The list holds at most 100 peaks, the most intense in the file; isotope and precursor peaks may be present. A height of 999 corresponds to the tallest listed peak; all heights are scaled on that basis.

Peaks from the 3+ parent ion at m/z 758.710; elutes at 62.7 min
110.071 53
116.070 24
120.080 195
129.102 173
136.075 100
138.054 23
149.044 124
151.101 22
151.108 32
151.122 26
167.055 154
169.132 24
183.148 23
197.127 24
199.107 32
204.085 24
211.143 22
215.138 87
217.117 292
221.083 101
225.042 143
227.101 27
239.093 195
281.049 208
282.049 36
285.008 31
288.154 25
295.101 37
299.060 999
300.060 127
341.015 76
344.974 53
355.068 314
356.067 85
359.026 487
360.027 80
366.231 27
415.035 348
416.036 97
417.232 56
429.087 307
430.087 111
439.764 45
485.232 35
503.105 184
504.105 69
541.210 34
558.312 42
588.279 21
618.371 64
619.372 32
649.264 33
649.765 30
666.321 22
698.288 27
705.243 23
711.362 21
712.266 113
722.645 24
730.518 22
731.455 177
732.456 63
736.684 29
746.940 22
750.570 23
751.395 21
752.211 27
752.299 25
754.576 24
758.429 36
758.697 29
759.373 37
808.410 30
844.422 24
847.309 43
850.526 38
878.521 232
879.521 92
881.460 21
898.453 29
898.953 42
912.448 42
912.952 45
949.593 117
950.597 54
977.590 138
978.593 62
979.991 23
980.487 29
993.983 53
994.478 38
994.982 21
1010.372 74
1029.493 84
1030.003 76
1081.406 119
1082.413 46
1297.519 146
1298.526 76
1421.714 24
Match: RPIPPGLFVPECDAHGHYAPT
Match confidence: highly likely
Modifications: none; Calculated mass: 2273.1052 Da; Matched intensity: 30%; Protein's organism: Homo sapiens; Residues the ladder does not order: R1-G6, P10-D13, A14-G16, P20-T21
Interpreted peaks:
mz,ion
110.07,H immonium
120.08,F immonium
136.08,Y immonium
199.11,y(2)-18
217.12,y(2)
288.15,y(3)
366.23,b(7)^2
439.76,b(8)^2
588.28,y(5)
618.37,b(6)
619.37,b(6) 13C
649.26,y(12)^2
649.77,y(12)^2 13C
711.36,b(13)^2
731.46,b(7)
732.46,b(7) 13C
850.53,a(8)
878.52,b(8)
879.52,b(8) 13C
912.45,b(17)^2
912.95,b(17)^2 13C
949.59,a(9)
950.60,a(9) 13C
977.59,b(9)
978.59,b(9) 13C
993.98,b(18)^2
994.48,b(18)^2 13C
994.98,b(18)^2 13C2
1029.49,b(19)^2
1030.00,b(19)^2 13C
1297.52,y(12)
1298.53,y(12) 13C
1421.71,b(13)

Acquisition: Derived from Homo sapiens. The sample: material: tumor tissue; clinical group: clear cell renal cell carcinoma; extract: HLA class II peptides (Tü39 and L243 immunoprecipitation). The peptides were analyzed without enzymatic digestion. Measured on LTQ Orbitrap (HCD).